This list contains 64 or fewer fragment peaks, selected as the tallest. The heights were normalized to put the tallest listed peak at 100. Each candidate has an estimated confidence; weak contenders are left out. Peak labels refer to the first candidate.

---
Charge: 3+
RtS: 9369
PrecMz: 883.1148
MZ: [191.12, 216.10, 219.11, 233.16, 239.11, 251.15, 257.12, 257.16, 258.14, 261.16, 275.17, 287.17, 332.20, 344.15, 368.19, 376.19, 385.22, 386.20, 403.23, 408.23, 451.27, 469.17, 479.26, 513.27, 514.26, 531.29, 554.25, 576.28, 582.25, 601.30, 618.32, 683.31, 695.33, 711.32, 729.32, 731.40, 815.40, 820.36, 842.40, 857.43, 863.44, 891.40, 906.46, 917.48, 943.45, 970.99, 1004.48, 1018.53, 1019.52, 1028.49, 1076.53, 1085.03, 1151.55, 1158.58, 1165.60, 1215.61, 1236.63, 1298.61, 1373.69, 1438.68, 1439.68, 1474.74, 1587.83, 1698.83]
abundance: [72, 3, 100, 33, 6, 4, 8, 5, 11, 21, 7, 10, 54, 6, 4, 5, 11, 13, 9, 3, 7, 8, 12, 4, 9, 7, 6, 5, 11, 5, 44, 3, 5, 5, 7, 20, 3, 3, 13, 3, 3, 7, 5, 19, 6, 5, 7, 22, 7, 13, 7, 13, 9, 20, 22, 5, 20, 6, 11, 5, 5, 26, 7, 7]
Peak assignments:
y2	275.17
y3	403.23
y4	531.29
y5	618.32
y6	731.40
y7	917.48
y8	1018.53
y9	1165.60
y10	1236.63
y11	1373.69
y12	1474.74
y13	1587.83
y15^2	906.46
y16^2	970.99
y17^2	1028.49
y18^2	1085.03
y19^2	1158.58
b2	219.11
b3	332.20
b4	479.26
b14^2	815.40
y2-H2O	257.16
y2-NH3	258.14
y3-H2O	385.22
y3-NH3	386.20
y4-H2O	513.27
y4-NH3	514.26
y5-NH3	601.30
y18-NH3^2	1076.53
a2	191.12
a4	451.27
int SQ	216.10
int FI-CO	233.16
int TH	239.11
int HI	251.15
int QQ	257.12
int FI	261.16
int SQQ	344.15
int FID	376.19
int FIF	408.23
int DESH	469.17
Peptide call: AFIFIDESHITHAFTWLSQQQK [very high]
Modified residues: none | Chemical formula: C124H179N31O34 | Calculated mass: 2646.3231 Da | Mass error: -0.2 ppm | Share of listed intensity explained: 83% | Bond coverage: 18 of 21 | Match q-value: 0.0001 | Neutral mass: 2646.323 Da | Order taken from the database: A1-F2, S8-H9, Q21-K22

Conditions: Proteolysis: trypsin. Mass spectrometer used: Q Exactive Plus.